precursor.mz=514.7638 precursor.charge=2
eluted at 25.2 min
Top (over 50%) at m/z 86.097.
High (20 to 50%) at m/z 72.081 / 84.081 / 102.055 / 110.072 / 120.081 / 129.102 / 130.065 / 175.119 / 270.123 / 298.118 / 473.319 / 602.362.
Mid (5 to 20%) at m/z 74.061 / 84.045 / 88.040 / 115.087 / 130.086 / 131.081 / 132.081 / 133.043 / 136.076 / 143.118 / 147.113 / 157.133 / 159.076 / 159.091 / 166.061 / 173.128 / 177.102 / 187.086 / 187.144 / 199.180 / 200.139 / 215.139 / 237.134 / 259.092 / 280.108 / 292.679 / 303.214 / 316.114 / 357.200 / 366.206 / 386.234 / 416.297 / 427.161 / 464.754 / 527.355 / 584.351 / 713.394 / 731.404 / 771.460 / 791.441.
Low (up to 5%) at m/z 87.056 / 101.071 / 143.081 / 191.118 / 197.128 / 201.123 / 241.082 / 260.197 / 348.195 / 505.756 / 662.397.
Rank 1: (-17.03)-QWEEGLKR
Chance of being right: 0.99
Molecular formula: C46H69N13O14
Calculated mass: 1027.5087 Da
Share of listed intensity explained: 55%
Cleavages seen: 6 of 7
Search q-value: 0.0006
Neutral mass: 1027.513 Da
Residues whose order the peaks leave open: Q1-W2
Explained peaks: 84.045 [a(1)], 84.081 [immonium K-NH3], 86.097 [immonium L/I], 101.071 [immonium Q], 102.055 [immonium E], 159.091 [immonium W], 175.119 [y(1)], 241.082 [internal EE-H2O], 259.092 [internal EE], 270.123 [a(2)], 280.108 [b(2)-H2O], 292.679 [y(5)-H2O 2+], 298.118 [b(2)], 303.214 [y(2)], 316.114 [internal EEG], 357.200 [y(6)-H2O 2+], 366.206 [y(6) 2+], 416.297 [y(3)], 427.161 [b(3)], 473.319 [y(4)], 505.756 [prec-H2O 2+], 584.351 [y(5)-H2O], 602.362 [y(5)], 713.394 [y(6)-H2O], 731.404 [y(6)]

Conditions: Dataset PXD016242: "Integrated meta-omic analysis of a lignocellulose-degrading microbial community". Digestion protease: trypsin. MS instrument: Q Exactive | fragmentation: HCD.